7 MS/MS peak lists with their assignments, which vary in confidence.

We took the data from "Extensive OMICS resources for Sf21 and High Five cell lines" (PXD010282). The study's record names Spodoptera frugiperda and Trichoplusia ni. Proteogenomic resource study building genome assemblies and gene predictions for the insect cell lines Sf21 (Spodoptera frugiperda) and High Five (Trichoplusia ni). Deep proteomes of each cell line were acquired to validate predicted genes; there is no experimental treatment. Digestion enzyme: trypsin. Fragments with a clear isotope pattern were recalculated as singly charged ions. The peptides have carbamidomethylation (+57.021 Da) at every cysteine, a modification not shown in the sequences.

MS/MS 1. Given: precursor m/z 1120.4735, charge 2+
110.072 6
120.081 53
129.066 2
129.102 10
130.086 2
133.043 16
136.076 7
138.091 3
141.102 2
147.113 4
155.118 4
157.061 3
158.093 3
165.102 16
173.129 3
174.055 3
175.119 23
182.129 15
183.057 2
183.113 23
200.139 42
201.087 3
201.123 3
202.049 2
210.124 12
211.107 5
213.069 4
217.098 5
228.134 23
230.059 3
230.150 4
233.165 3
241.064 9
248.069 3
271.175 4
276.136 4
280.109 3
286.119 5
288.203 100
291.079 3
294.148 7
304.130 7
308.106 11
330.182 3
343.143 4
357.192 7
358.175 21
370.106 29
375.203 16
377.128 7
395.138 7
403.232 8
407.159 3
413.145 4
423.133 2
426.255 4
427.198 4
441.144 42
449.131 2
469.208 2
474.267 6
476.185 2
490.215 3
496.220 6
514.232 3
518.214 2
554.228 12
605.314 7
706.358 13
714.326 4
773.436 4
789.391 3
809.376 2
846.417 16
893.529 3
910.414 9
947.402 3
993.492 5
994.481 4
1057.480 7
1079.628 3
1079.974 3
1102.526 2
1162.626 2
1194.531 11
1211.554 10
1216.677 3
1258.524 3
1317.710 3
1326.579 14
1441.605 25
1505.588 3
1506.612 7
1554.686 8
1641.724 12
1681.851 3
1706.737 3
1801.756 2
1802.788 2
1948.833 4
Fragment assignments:
- 175.119: y1 +R
- 288.203: y2 +I
- 403.232: y3 +D
- 474.267: y4 +A
- 605.314: y5 +M
- 706.358: y6 +T
- 910.414: y8 +GM[+15.9949]
- 1057.480: y9 +F
- 228.134: b2 +QV
- 375.203: b3 +F
- 158.093: y1-NH3
- 271.175: y2-NH3
- 789.391: y7-CH4SO
- 846.417: y8-CH4SO
- 1211.554: y10-CH4SO
- 1258.524: y10-NH3
- 1326.579: y11-CH4SO
- 1441.605: y12-CH4SO
- 1554.686: y13-CH4SO
- 1641.724: y14-CH4SO
- 1801.756: y15-CH4SO
- 1948.833: y16-CH4SO
- 210.124: b2-H2O
- 211.107: b2-NH3
- 357.192: b3-H2O
- 358.175: b3-NH3
- 947.402: b8-H2O
- 200.139: a2
- 173.129: int(SI-CO)
- 183.113: int(SI-H2O)
- 201.123: int(SI)
- 230.059: int(CS-H2O)
- 248.069: int(CS)
- 280.109: int(FC-CO)
- 308.106: int(FC)
- 377.128: int(FCS-H2O)
- 395.138: int(FCS)
- 449.131: int(DDW[+31.9898])
- 476.185: int(CSID)
- 120.081: F immonium
- 133.043: C(cam) immonium
Possible peptides:
1) QVFCSIDDW[+31.9898]FGM[+15.9949]TMADIR - 90%
Calculated monoisotopic mass: 2238.9384 Da

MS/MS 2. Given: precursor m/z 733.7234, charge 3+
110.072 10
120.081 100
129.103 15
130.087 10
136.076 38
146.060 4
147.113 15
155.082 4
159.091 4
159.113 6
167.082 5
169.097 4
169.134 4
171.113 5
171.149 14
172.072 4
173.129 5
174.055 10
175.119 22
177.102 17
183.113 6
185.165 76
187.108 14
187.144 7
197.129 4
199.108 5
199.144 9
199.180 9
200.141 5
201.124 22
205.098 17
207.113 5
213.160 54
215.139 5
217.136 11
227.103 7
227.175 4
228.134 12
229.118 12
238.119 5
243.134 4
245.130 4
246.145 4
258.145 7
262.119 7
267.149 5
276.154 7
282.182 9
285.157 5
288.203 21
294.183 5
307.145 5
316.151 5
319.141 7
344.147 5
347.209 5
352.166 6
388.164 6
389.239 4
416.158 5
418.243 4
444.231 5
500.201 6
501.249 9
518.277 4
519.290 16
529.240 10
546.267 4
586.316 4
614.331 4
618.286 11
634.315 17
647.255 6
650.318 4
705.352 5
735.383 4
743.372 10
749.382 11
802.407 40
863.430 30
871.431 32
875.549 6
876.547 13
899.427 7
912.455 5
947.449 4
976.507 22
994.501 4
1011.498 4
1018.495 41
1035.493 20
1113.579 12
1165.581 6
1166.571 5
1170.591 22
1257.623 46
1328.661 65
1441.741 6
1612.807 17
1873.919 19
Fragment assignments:
- 175.119: y1 +R
- 288.203: y2 +L
- 863.430: y6
- 976.507: y7 +I
- 1113.579: y8 +H
- 1170.591: y9 +G
- 1257.623: y10 +S
- 1328.661: y11 +A
- 1441.741: y12 +I
- 1612.807: y14 +GN
- 1873.919: y17 +GGF
- 213.160: b2 +VL
- 618.286: y4-NH3
- 871.431: y15-H2O++
- 185.165: a2
- 171.113: int(LG)
- 172.072: int(GN)
- 177.102: int(GF-CO)
- 199.180: int(LL-CO)
- 200.141: int(NI-CO)
- 201.124: int(EV-CO)
- 205.098: int(GF)
- 215.139: int(IE-CO)
- 227.175: int(LL)
- 228.134: int(NI)
- 229.118: int(EV)
- 243.134: int(IE)
- 262.119: int(GGF)
- 285.157: int(GNI)
- 319.141: int(FGN)
- 110.072: H immonium
- 120.081: F immonium
- 159.091: W immonium
Possible peptides:
1) VLLGGFGNIASGHIEVW[+31.9898]ELR - 85%
Calculated monoisotopic mass: 2198.1484 Da; Protein's organism: Spodoptera frugiperda

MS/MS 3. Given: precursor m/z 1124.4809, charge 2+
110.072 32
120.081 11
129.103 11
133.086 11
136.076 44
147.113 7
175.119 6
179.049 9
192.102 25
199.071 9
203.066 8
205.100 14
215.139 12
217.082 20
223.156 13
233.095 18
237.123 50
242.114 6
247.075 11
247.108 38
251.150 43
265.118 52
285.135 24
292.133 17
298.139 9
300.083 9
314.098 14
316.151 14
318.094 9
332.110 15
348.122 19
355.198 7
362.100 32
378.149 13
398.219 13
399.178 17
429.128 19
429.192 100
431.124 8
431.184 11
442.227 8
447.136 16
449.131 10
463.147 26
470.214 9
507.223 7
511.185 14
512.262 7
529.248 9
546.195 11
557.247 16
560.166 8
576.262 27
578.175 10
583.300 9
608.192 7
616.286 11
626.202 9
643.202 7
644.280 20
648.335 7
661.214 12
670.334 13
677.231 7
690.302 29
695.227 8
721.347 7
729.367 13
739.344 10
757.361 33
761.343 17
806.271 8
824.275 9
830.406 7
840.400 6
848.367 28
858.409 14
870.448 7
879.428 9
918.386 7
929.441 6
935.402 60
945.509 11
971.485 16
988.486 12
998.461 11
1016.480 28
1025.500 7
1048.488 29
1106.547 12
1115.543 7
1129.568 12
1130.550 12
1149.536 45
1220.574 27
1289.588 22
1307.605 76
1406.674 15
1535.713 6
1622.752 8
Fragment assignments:
- 179.049: y1 +C
- 292.133: y2 +L
- 429.192: y3 +H
- 576.262: y4 +F
- 690.302: y5 +N
- 761.343: y6 +A
- 848.367: y7 +S
- 935.402: y8 +S
- 1048.488: y9 +L
- 1149.536: y10 +T
- 1220.574: y11 +A
- 1307.605: y12 +S
- 1406.674: y13 +V
- 1535.713: y14 +E
- 1622.752: y15 +S
- 265.118: b2 +YT
- 511.185: b4 +MD
- 918.386: y8-NH3
- 1289.588: y12-H2O
- 247.108: b2-H2O
- 378.149: b3-H2O
- 695.227: b6-H2O
- 824.275: b7-H2O
- 237.123: a2
- 199.071: int(SE-H2O)
- 203.066: int(DS)
- 205.100: int(TM-CO)
- 215.139: int(TL)
- 217.082: int(SE)
- 223.156: int(HL-CO)
- 233.095: int(TM)
- 247.075: int(MD)
- 251.150: int(HL)
- 285.135: int(FH)
- 298.139: int(SEV-H2O)
- 300.083: int(DDS-H2O)
- 314.098: int(DSE-H2O)
- 316.151: int(SEV)
- 318.094: int(DDS)
- 332.110: int(DSE)
- 348.122: int(TMD)
- 362.100: int(MDD)
- 398.219: int(FHL)
- 399.178: int(NFH)
- 447.136: int(DDSE)
- 449.131: int(MDDS)
- 463.147: int(TMDD)
- 470.214: int(ANFH)
- 512.262: int(NFHL)
- 110.072: H immonium
- 120.081: F immonium
- 136.076: Y immonium
Possible peptides:
1) YTMDDSEVSATLSSANFHLC - 99%
Calculated monoisotopic mass: 2246.9460 Da; Protein's organism: Spodoptera frugiperda; Specificity: one end was not made by the enzyme

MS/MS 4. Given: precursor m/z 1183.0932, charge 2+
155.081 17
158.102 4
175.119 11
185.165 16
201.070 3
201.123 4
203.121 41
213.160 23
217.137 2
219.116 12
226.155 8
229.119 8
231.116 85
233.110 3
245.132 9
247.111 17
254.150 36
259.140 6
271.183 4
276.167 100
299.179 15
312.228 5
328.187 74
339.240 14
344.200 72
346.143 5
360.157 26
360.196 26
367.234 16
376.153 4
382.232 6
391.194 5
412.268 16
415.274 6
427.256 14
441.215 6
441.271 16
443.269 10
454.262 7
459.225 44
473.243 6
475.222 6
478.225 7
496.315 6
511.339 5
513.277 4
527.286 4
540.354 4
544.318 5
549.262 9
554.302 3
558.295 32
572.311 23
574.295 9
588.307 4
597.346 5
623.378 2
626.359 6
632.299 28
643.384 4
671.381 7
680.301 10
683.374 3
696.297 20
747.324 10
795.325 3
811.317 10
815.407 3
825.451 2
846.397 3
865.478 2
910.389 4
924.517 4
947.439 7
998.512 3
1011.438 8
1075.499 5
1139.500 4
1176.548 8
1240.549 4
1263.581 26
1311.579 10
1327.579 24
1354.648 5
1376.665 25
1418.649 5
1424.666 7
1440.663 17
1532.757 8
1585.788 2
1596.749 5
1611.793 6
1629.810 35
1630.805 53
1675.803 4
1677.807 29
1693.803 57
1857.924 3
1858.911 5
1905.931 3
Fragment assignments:
- 175.119: y1 +R
- 276.167: y2 +T
- 391.194: y3 +D
- 478.225: y4 +S
- 549.262: y5 +A
- 696.297: y6 +M[+15.9949]
- 811.317: y7 +D
- 910.389: y8 +V
- 1011.438: y9 +T
- 1139.500: y10 +Q
- 1240.549: y11 +T
- 1327.579: y12 +S
- 1440.663: y13 +I
- 1596.749: y15 +GV
- 1693.803: y16 +P
- 231.116: b2 +MV
- 344.200: b3 +L
- 443.269: b4 +V
- 558.295: b5 +D
- 671.381: b6 +L
- 825.451: b8 +PG
- 924.517: b9 +V
- 259.140: y2-NH3
- 632.299: y6-CH4SO
- 747.324: y7-CH4SO
- 846.397: y8-CH4SO
- 947.439: y9-CH4SO
- 1075.499: y10-CH4SO
- 1176.548: y11-CH4SO
- 1263.581: y12-CH4SO
- 1376.665: y13-CH4SO
- 1532.757: y15-CH4SO
- 1629.810: y16-CH4SO
- 1675.803: y16-H2O
- 1857.924: y18-CH4SO
- 203.121: a2
- 415.274: a4
- 643.384: a6
- 254.150: int(PGV)
- 312.228: int(VLV)
- 328.187: int(LVD)
- 367.234: int(LPGV)
- 427.256: int(VLVD)
- 441.271: int(LVDL)
- 454.262: int(PGVIS)
- 1630.805: y16-CH4SO iso1
Possible peptides:
1) MVLVDLPGVISTQTVDM[+15.9949]ASDTR via the M+1 peak - 99%
Calculated monoisotopic mass: 2363.1712 Da

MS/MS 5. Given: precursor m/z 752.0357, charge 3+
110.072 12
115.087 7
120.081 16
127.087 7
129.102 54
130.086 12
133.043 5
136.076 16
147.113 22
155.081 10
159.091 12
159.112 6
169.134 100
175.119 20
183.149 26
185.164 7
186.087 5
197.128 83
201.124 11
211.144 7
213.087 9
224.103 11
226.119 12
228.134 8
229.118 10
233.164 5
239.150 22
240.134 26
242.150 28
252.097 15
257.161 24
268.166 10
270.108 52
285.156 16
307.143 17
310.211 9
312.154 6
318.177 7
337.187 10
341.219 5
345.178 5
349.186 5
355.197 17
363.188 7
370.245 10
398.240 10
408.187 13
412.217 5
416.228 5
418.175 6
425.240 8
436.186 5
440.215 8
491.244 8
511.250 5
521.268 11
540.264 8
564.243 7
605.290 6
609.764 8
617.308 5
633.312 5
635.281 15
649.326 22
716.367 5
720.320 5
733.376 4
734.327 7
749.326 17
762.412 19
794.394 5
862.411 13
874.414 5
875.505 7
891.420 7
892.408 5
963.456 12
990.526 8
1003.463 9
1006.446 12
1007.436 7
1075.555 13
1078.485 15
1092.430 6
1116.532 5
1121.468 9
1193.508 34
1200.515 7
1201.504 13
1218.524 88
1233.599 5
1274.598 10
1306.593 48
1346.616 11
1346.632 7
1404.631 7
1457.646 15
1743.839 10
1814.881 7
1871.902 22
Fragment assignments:
- 147.113: y1 +K
- 363.188: y3 +SE
- 491.244: y4 +Q
- 605.290: y5 +N
- 720.320: y6 +N[+0.9840]
- 892.408: y8 +AT
- 1007.436: y9 +D
- 1121.468: y10 +N
- 1218.524: y11 +P
- 609.764: y11++
- 1346.616: y12 +K
- 794.394: y14++ +IQ
- 1743.839: y16 +GV
- 1814.881: y17 +A
- 1871.902: y18 +G
- 270.108: b3 +DGP
- 440.215: b5 +LG
- 511.250: b6 +A
- 129.102: y1-H2O
- 130.086: y1-NH3
- 345.178: y3-H2O
- 1200.515: y11-H2O
- 1201.504: y11-NH3
- 1457.646: y13-NH3
- 252.097: b3-H2O
- 649.326: b8-H2O
- 762.412: b9-H2O
- 412.217: a5
- 186.087: int(GAG)
- 228.134: int(AGV)
- 242.150: int(LGA)
- 268.166: int(GPL)
- 285.156: int(GAGV)
- 341.219: int(VIQ)
- 370.245: int(IQK)
- 398.240: int(GVIQ)
Possible peptides:
1) DGPLGAGVIQKPNDATN[+0.9840]NQSEK - 80%
2) DGPLGAGVIQKPN[+0.9840]DATNNQSEK - 15%
3) DGPLGAGVIQKPNDATNN[+0.9840]QSEK - 5%
Positional isomers that this scan does not fully resolve.

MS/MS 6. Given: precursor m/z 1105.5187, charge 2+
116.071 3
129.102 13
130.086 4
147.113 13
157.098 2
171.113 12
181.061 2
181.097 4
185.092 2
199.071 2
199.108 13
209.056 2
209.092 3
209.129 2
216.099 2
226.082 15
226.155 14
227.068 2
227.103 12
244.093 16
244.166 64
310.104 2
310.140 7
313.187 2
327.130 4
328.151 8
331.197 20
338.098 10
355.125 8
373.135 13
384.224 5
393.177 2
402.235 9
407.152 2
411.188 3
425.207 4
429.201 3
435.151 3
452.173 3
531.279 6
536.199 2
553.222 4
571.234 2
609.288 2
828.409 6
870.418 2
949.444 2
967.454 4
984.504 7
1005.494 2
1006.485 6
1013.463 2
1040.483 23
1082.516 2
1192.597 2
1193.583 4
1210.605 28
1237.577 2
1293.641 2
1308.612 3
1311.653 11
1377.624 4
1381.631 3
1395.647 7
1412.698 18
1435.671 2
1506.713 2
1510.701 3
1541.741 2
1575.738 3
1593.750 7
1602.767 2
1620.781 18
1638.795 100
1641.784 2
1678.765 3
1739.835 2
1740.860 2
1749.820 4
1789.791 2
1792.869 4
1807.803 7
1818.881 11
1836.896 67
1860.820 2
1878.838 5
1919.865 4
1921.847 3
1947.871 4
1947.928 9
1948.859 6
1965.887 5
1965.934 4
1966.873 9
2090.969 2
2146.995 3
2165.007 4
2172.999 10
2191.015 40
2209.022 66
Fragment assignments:
- 147.113: y1 +K
- 244.166: y2 +P
- 331.197: y3 +S
- 402.235: y4 +A
- 531.279: y5 +E
- 828.409: y8 +PAE
- 984.504: y9 +R
- 1210.605: y11 +PE
- 1311.653: y12 +T
- 1412.698: y13 +T
- 1541.741: y14 +E
- 1638.795: y15 +P
- 1739.835: y16 +T
- 870.418: y16++
- 1836.896: y17 +P
- 1965.934: y18 +E
- 1040.483: y19++ +N
- 244.093: b2 +EN
- 373.135: b3 +E
- 571.234: b5 +PT
- 1381.631: b12
- 1678.765: b15 +PAE
- 1807.803: b16 +E
- 1878.838: b17 +A
- 1965.887: b18 +S
- 129.102: y1-H2O
- 130.086: y1-NH3
- 226.155: y2-H2O
- 313.187: y3-H2O
- 384.224: y4-H2O
- 1192.597: y11-H2O
- 1193.583: y11-NH3
- 1293.641: y12-H2O
- 1620.781: y15-H2O
- 1818.881: y17-H2O
- 1947.928: y18-H2O
- 226.082: b2-H2O
- 227.068: b2-NH3
- 355.125: b3-H2O
- 452.173: b4-H2O
- 553.222: b5-H2O
- 1789.791: b16-H2O
- 1860.820: b17-H2O
- 1947.871: b18-H2O
- 1948.859: b18-NH3
- 216.099: a2
- 2209.022: precursor
- 157.098: int(SP-CO)
- 171.113: int(PT-CO)
- 181.097: int(PT-H2O)
- 185.092: int(SP)
- 199.108: int(PT)
- 209.092: int(EP-H2O)
- 227.103: int(EP)
- 310.140: int(EPT-H2O)
- 328.151: int(EPT)
- 429.201: int(TPET)
Possible peptides:
1) ENEPTPETTPERPAEEASPK via the M+1 peak - 99%
Calculated monoisotopic mass: 2208.0182 Da; Protein's organism: Spodoptera frugiperda

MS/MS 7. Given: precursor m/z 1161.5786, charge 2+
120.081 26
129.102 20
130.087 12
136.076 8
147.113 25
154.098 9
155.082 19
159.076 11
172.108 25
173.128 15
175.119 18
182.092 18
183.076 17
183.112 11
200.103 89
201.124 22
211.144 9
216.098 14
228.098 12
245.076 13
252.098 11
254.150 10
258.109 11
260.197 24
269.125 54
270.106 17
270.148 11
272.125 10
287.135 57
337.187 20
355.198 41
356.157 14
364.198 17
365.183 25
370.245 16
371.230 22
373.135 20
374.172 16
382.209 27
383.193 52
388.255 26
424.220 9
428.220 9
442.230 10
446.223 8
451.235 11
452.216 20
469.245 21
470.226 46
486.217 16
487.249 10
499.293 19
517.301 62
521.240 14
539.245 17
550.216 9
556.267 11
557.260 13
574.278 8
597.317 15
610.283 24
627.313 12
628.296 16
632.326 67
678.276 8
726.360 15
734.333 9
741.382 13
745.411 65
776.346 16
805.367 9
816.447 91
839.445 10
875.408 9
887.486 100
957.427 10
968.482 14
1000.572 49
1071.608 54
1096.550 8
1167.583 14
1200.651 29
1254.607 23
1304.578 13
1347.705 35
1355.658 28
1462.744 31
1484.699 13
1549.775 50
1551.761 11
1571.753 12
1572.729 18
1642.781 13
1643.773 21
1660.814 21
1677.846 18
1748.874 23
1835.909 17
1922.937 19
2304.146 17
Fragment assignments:
- 147.113: y1 +K
- 260.197: y2 +I
- 388.255: y3 +Q
- 517.301: y4 +E
- 632.326: y5 +D
- 745.411: y6 +L
- 816.447: y7 +A
- 887.486: y8 +A
- 1000.572: y9 +L
- 1071.608: y10 +A
- 1200.651: y11 +E
- 1462.744: y13 +DF
- 1549.775: y14 +S
- 1677.846: y15 +Q
- 1748.874: y16 +A
- 1835.909: y17 +S
- 1922.937: y18 +S
- 200.103: b2 +QA
- 287.135: b3 +S
- 487.249: b5 +LS
- 574.278: b6 +S
- 129.102: y1-H2O
- 130.087: y1-NH3
- 370.245: y3-H2O
- 371.230: y3-NH3
- 499.293: y4-H2O
- 1660.814: y15-NH3
- 182.092: b2-H2O
- 183.076: b2-NH3
- 269.125: b3-H2O
- 270.106: b3-NH3
- 382.209: b4-H2O
- 383.193: b4-NH3
- 469.245: b5-H2O
- 470.226: b5-NH3
- 557.260: b6-NH3
- 627.313: b7-H2O
- 628.296: b7-NH3
- 957.427: b10-H2O
- 1304.578: b13-H2O
- 172.108: a2
- 159.076: int(AS)
- 173.128: int(SL-CO)
- 183.112: int(SL-H2O)
- 201.124: int(SL)
- 216.098: int(QS)
- 245.076: int(DE)
- 258.109: int(EQ)
- 373.135: int(DEQ)
- 486.217: int(LDEQ)
- 120.081: F immonium
Possible peptides:
1) QASLSSAQSDFEALAALDEQIK - 99%
Calculated monoisotopic mass: 2321.1387 Da; Specificity: one end was not made by the enzyme